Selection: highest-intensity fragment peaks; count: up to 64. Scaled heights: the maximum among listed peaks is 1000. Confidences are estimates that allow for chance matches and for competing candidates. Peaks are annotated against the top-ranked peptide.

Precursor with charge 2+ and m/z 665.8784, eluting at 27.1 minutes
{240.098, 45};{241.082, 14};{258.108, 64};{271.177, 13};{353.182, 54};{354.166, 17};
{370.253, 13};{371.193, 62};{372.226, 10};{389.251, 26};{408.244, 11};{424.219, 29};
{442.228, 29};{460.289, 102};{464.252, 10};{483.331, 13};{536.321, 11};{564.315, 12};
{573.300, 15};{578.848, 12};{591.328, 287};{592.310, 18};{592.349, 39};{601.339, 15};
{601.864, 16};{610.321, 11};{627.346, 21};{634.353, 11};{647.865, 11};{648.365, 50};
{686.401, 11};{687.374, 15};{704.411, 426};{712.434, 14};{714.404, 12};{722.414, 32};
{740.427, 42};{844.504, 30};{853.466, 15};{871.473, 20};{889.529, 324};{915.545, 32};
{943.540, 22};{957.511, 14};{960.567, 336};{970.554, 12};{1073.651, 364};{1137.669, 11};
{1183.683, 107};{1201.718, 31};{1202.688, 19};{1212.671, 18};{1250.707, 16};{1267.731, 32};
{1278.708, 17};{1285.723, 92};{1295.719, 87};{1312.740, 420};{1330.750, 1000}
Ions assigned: 240.098 = b2-H2O, 241.082 = b2-NH3, 258.108 = b2, 271.177 = y2-NH3, 353.182 = b3-H2O, 354.166 = b3-NH3, 371.193 = b3, 372.226 = y3-NH3, 389.251 = y3, 424.219 = b4-H2O, 442.228 = b4, 460.289 = y4, 483.331 = internal LAK(cam)L, 591.328 = y5, 592.349 = y10-H2O++, 610.321 = b5-NH3, 627.346 = b5, 686.401 = y6-H2O, 704.411 = y6, 712.434 = a6, 722.414 = b6-H2O, 740.427 = b6, 853.466 = b7-H2O, 871.473 = b7, 889.529 = y7, 943.540 = y8-NH3, 960.567 = y8, 1073.651 = y9, 1201.718 = y10, 1330.750 = precursor
Best candidate: EQLAK(cam)LMATLR, probability 0.90
Modifications: carbamidomethylation on K5; Molecular formula: C57H103N17O17S; Theoretical neutral mass: 1329.7439 Da; Mass error: -1.2 ppm; Explained intensity: 75%; Bond coverage: 8 of 10; Species: Mus musculus; Observed mass: 1329.742 Da; Residues the ladder does not order: T9-R11

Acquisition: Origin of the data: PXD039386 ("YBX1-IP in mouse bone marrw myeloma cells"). The sample was obtained from Mus musculus. Experimental condition: material: bone marrow myeloma cells; treatment: immunoprecipitation with anti-YBX1 antibody; extract: YBX1 immunoprecipitate, in-gel trypsin digest. Digested with trypsin. Fragment spectra were generated by CID and measured on Q Exactive HF.